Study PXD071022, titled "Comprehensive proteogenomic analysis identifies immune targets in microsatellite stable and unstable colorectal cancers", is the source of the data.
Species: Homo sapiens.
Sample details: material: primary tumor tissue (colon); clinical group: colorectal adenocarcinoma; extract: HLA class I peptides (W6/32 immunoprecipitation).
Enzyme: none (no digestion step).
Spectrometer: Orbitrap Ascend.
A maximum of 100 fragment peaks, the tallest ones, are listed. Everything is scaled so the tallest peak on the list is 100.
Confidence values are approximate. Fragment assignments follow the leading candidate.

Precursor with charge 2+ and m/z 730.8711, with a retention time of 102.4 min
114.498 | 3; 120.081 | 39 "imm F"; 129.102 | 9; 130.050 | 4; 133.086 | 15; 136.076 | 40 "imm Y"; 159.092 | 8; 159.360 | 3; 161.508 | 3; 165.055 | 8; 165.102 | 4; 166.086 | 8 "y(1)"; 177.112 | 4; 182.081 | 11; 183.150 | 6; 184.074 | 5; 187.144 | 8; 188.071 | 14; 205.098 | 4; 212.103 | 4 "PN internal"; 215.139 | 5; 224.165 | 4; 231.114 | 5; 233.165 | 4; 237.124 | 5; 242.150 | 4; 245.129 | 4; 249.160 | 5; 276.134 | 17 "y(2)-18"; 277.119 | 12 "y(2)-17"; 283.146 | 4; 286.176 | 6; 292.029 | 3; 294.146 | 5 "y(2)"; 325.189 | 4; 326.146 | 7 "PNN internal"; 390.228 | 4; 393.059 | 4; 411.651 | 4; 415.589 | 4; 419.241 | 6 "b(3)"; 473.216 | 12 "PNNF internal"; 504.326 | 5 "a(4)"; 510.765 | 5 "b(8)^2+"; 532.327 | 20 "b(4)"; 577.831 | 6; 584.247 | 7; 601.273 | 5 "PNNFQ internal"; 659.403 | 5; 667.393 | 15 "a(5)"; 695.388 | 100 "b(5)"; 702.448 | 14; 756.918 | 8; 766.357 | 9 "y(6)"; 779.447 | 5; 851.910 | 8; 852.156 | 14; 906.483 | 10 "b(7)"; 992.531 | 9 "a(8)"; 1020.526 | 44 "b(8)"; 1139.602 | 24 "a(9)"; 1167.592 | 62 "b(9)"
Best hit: RYVLYPNNFQF
Assignment confidence: 99%
Monoisotopic mass: 1459.7248 Da
Matched intensity: 65%
Backbone bonds with an ion: 7 of 10
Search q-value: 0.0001
Source protein: Beta-hexosaminidase subunit alpha (HEXA, P06865)
Observed mass: 1459.728 Da